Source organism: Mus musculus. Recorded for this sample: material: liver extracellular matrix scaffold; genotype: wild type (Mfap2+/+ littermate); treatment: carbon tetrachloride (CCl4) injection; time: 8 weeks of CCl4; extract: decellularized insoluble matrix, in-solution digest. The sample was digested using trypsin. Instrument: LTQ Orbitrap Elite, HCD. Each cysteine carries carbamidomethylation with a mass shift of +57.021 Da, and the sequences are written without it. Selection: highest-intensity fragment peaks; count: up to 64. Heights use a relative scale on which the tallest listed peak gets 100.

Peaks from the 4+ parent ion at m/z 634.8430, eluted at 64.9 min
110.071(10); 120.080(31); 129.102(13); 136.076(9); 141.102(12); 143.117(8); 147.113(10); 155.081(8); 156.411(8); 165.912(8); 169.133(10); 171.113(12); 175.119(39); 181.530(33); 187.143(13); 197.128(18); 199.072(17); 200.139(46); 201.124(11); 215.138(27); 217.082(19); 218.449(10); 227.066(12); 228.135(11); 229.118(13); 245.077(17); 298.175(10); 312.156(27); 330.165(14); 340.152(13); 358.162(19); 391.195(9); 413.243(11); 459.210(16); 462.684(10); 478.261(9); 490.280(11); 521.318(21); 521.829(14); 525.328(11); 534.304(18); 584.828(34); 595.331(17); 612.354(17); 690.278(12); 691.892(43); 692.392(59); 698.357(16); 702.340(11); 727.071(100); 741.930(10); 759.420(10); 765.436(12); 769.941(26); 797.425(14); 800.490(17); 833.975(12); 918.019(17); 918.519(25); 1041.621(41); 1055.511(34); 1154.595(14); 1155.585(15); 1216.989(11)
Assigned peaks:
175.12  y1 +R
525.33  y4 +PPR
612.35  y5 +S
413.24  y7 2+ +NV
534.30  y9 2+ +LE
584.83  y10 2+ +T
691.89  y12 2+ +IT
769.94  y14 2+ +GV
833.98  y15 2+ +Q
918.02  y17 2+ +PA
727.07  y20 3+ +TSR
245.08  b2 +[+27.9949]-DT
358.16  b3 +L
459.21  b4 +T
702.34  b6 +SR
1055.51  b10
1154.60  b11 +V
595.33  y5-NH3
227.07  b2-H2O
340.15  b3-H2O
391.20  b7-H2O 2+
217.08  a2
330.17  a3
187.14  int TL-CO
197.13  int TL-H2O
215.14  int TL
692.39  y12 2+ M+1
918.52  y17 2+ M+1
Ranked matches:
#1 [+27.9949]-DTLTSRPAQGVITTLENVSPPRR (confidence 0.80)
#2 other (confidence 0.20)
Observed mass: 2535.343 Da